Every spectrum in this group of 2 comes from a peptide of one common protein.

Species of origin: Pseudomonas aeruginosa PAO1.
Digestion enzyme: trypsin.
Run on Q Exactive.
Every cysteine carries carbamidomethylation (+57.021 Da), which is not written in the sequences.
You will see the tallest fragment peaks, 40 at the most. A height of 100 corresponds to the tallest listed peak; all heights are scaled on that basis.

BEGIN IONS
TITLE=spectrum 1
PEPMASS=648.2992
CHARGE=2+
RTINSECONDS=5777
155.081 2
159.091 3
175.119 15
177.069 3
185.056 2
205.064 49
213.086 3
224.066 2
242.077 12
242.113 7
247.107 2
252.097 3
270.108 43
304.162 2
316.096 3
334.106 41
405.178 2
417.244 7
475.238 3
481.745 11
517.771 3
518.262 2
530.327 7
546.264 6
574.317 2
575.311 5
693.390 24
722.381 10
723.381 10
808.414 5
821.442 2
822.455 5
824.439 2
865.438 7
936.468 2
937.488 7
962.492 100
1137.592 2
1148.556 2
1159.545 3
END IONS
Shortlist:
#1 M[Oxidation]GEPGDYLIER - 99%
Peaks accounted for: int PG (155.081), y(1) (175.119), a(2) (177.069), b(2) (205.064), b(3)-CH4SO (270.108), y(2) (304.162), b(3)-H2O (316.096), b(3) (334.106), y(3) (417.244), y(8) 2+ (481.745), y(4) (530.327), y(9) 2+ (546.264), y(5) (693.390), y(6) (808.414), y(7) (865.438), y(8) (962.492), y(10) (1148.556)

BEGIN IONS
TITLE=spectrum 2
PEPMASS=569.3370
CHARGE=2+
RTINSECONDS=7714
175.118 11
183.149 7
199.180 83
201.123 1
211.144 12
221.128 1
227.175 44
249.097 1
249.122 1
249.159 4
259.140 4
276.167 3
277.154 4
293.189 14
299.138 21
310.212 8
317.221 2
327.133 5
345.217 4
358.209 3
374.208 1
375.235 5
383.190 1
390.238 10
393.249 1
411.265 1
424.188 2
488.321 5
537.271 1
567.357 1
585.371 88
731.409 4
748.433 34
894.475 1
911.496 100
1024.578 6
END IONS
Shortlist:
#1 LIYYPLVTR - 99%
Peaks accounted for: y(1) (175.118), int PL-CO (183.149), a(2) (199.180), int VT (201.123), int PL (211.144), b(2) (227.175), int IY-CO (249.159), y(2)-NH3 (259.140), y(2) (276.167), int IY (277.154), y(5) 2+ (293.189), int YY-CO (299.138), int PLV (310.212), int YY (327.133), y(3)-NH3 (358.209), int YPL (374.208), y(3) (375.235), b(3) (390.238), int YYP (424.188), y(4) (488.321), int IYYP (537.271), y(5)-H2O (567.357), y(5) (585.371), y(6)-NH3 (731.409), y(6) (748.433), y(7)-NH3 (894.475), y(7) (911.496), y(8) (1024.578)

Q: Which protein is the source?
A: Ferredoxin--NADP reductase (fpr, Q9HYK7).

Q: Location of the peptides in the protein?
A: LIYYPLVTR (174-182), MGEPGDYLIER (243-253).

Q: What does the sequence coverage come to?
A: Out of 258 residues, 20; that is 8%.